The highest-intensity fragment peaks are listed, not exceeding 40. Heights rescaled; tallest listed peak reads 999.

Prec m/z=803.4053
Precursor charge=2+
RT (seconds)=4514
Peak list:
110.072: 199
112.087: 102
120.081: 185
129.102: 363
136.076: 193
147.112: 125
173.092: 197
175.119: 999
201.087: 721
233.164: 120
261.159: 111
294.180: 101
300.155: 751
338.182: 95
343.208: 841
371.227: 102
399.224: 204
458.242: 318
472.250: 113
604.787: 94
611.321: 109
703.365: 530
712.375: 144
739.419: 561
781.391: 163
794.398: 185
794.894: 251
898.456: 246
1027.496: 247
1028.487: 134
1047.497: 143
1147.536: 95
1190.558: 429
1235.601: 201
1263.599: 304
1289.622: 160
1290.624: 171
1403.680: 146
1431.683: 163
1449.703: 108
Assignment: AEVVYEWTREPAR
P(correct): 99%
Not ruled out: none
Molecular formula: C72H108N20O22
Calculated mass: 1604.7947 Da
Backbone bonds with an ion: 7 of 12
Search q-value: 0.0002
From protein: Gamma-aminobutyric acid receptor subunit alpha-1 (Gabra1, P62812)
Protein positions: 191-203
Protein's organism: Mus musculus
Neutral mass: 1604.796 Da
Fragment matches: Imm-R-NH3 (112.087), Imm-Y (136.076), a2 (173.092), y1 (175.119), b2 (201.087), b3 (300.155), y3 (343.208), a4 (371.227), b4 (399.224), y7++ (458.242), y4 (472.250), y5-NH3 (611.321), y11++ (703.365), y6-NH3 (712.375), precursor-H2O++ (794.398), precursor-NH3++ (794.894), y7-NH3 (898.456), y8-NH3 (1027.496), y9-NH3 (1190.558), a10 (1235.601), b10 (1263.599), y10-NH3 (1289.622), y10-NH3 M+1 (1290.624), b12 (1431.683)

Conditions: The sample analysed here came from Mus musculus. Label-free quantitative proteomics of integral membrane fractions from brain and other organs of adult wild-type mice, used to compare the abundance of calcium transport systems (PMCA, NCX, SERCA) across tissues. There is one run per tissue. Sample conditions: genotype: wild type; material: forebrain; extract: integral membrane fraction (carbonate-extracted); time: adult. Proteins were cut into peptides with trypsin.